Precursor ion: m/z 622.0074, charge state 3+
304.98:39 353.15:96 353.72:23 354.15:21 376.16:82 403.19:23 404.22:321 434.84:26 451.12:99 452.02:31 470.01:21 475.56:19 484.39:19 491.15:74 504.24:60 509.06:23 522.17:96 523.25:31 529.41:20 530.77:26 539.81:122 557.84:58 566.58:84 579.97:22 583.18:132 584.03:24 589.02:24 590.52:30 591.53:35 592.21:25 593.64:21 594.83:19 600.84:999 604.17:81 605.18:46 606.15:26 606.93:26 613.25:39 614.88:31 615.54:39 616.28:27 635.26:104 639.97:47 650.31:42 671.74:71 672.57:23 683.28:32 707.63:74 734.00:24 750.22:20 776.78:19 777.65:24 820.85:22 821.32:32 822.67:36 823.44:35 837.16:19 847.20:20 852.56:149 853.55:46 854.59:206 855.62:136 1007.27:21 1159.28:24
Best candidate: (+304.21)-REDYVM(+15.99)DIAK(+304.21) - 99%
Molecular formula: C69[13C]14H136N16[15N]4O25S
Calculated mass: 1863.0057 Da
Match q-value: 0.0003
Measured neutral mass: 1863.000 Da
Fragment annotation: b3(2+) (353.15) | y4(2+) (376.16) | y1 (451.12) | y1 isotope (452.02) | y2-18 (504.24) | y2 (522.17) | y2 isotope (523.25) | b6(2+) (557.84) | y3 (635.26) | b8(2+) (671.74) | y4 (750.22)

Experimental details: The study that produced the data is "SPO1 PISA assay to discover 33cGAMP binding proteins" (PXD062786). Source organism: Bacillus phage SPO1. The study asks which proteins in Bacillus phage SPO1-infected cell lysate bind the bacterial immune signal 3′3′-cGAMP, as part of discovering the anti-CBASS protein Acb4. Lysates were incubated with buffer, 3′3′-cGAMP or 3′3′-cGG, heated across a temperature gradient, and the soluble proteins were compared by TMT-multiplexed proteome integral solubility alteration (PISA) proteomics. Sample conditions: material: phage-infected cell lysate; extract: soluble protein after heat treatment (PISA); multiplexed conditions: buffer control, 3′3′-cGAMP 200 µM, 3′3′-cGG 200 µM; heat gradient 48–58 °C. Digest: trypsin. Acquisition: CID on Orbitrap Eclipse. The fragment scans are low resolution (about ±0.5 m/z).